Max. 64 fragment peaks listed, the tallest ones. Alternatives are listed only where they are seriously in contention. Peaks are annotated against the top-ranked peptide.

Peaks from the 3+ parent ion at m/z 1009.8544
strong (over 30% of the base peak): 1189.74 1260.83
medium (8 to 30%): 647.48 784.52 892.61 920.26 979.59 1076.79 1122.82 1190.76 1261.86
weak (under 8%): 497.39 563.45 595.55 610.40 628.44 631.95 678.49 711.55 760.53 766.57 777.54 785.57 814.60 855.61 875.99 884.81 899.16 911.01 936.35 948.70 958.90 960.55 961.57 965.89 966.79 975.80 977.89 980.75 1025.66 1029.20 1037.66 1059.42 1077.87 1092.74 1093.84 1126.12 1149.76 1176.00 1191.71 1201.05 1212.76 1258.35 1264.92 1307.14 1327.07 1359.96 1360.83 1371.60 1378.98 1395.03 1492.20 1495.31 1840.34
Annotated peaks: y4+ 563.45 | y5+ 678.49 | y6+ 777.54 | y7+ 892.61 | y8+ 979.59 | y9+ 1092.74 | y10+ 1189.74 | y10++ 595.55 | y11+ 1260.83 | y12+ 1359.96 | b6+ 628.44 | b7+ 784.52 | b10+ 1025.66 | b17++ 884.81 | b18++ 920.26 | b22++ 1126.12 | y6-NH3+ 760.53 | b5-H2O+ 497.39 | b6-H2O+ 610.40 | b7-H2O+ 766.57 | y21++ or b11+ 1122.82 | b7+ M+1 785.57 | y8+ M+1 980.75 | y9+ M+1 1093.84 | y10+ M+1 1190.76 | y11+ M+1 1261.86 | y12+ M+1 1360.83
Possible sequences:
1. ESAQVLRPGSPASLTC(+71.04)VAPLSDVDFQLR (50%)
Measured neutral mass: 3026.541 Da

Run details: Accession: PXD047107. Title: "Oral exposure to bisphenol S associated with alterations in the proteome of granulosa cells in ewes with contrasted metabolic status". The sample material stems from Ovis aries. Conditions of this sample: strain: Ile-de-France; material: granulosa cells from preovulatory follicles; fraction: gel band 1. Peptides were generated by digestion with trypsin. Instrument used: LTQ Orbitrap Velos. Expect fragment mass errors of up to 0.5 m/z.